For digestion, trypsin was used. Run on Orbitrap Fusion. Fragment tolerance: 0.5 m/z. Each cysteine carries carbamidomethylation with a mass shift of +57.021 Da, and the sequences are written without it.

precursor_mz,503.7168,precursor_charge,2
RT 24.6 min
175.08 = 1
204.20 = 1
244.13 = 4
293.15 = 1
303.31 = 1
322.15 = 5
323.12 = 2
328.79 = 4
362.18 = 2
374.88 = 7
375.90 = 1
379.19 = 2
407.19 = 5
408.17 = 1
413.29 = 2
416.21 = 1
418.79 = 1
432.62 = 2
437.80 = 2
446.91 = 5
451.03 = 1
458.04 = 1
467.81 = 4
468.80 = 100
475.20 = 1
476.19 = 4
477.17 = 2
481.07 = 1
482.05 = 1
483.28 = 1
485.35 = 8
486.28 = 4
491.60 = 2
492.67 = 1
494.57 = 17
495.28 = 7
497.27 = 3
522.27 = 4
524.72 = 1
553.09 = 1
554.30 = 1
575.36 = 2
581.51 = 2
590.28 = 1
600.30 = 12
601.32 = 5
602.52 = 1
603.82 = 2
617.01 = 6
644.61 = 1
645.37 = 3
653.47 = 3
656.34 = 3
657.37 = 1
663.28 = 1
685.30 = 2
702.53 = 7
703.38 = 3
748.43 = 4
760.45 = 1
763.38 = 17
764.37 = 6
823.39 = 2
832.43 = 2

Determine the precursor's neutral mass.
By the relation M = (m/z − 1.00728) × 2, M is 1005.419 Da.

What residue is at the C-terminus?
The residue is arginine (R).

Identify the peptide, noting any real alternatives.
GGEYDYFR (high)

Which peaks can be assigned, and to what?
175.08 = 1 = none
204.20 = 1 = none
244.13 = 4 = b3
293.15 = 1 = none
303.31 = 1 = none
322.15 = 5 = y2
323.12 = 2 = none
328.79 = 4 = none
362.18 = 2 = none
374.88 = 7 = none
375.90 = 1 = none
379.19 = 2 = a4
407.19 = 5 = b4
408.17 = 1 = b4 isotope
413.29 = 2 = none
416.21 = 1 = none
418.79 = 1 = none
432.62 = 2 = none
437.80 = 2 = none
446.91 = 5 = y6^2+
451.03 = 1 = none
458.04 = 1 = none
467.81 = 4 = none
468.80 = 100 = none
475.20 = 1 = none
476.19 = 4 = none
477.17 = 2 = none
481.07 = 1 = none
482.05 = 1 = none
483.28 = 1 = none
485.35 = 8 = y3
486.28 = 4 = none
491.60 = 2 = none
492.67 = 1 = none
494.57 = 17 = precursor-H2O^2+
495.28 = 7 = none
497.27 = 3 = none
522.27 = 4 = b5
524.72 = 1 = none
553.09 = 1 = none
554.30 = 1 = none
575.36 = 2 = none
581.51 = 2 = none
590.28 = 1 = none
600.30 = 12 = y4
601.32 = 5 = y4 isotope
602.52 = 1 = none
603.82 = 2 = none
617.01 = 6 = none
644.61 = 1 = none
645.37 = 3 = none
653.47 = 3 = none
656.34 = 3 = none
657.37 = 1 = none
663.28 = 1 = none
685.30 = 2 = none
702.53 = 7 = none
703.38 = 3 = none
748.43 = 4 = none
760.45 = 1 = none
763.38 = 17 = y5
764.37 = 6 = y5 isotope
823.39 = 2 = none
832.43 = 2 = none

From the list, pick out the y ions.
y2, y3, y4, y5 and y6.